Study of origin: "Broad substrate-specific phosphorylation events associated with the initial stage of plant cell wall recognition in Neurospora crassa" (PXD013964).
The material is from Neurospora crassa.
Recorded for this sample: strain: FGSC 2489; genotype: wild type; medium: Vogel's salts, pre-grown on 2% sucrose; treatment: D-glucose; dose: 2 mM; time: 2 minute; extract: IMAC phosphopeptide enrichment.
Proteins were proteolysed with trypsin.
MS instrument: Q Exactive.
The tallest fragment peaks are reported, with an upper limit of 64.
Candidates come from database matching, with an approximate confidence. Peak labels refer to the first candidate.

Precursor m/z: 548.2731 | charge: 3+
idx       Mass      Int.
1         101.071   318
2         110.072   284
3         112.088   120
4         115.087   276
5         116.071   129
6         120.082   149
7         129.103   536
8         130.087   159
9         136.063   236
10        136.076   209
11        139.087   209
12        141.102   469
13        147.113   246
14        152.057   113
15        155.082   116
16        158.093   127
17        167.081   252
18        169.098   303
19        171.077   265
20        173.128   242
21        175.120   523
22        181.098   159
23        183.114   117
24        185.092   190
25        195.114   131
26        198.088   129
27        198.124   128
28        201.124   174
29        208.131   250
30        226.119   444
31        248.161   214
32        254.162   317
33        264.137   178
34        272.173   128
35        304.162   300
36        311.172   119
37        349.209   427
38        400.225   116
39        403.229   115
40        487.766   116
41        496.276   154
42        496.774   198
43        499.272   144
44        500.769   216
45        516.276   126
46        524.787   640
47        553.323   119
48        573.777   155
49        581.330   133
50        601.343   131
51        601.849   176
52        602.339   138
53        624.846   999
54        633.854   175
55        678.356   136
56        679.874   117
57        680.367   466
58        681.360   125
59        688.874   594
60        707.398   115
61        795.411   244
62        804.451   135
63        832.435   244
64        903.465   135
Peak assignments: 175.120 -> y1 +R | 573.777 -> y10++ | 169.098 -> b2 +AP | 158.093 -> y1-NH3 | 795.411 -> y8-H3PO4 | 524.787 -> y10-H3PO4++ | 581.330 -> y11-H3PO4++ | 624.846 -> y12-H3PO4++ | 688.874 -> y13-H3PO4++ | 141.102 -> a2 | 101.071 -> imm(Q) | 112.088 -> imm(R-NH3)
Peptide call: APQSIPRPPS[Phospho]AQASR
Estimated confidence: 0.60
Also possible: APQSIPRPPSAQAS[Phospho]R (0.30)
The site of the modification is ambiguous.
Protein's organism: Neurospora crassa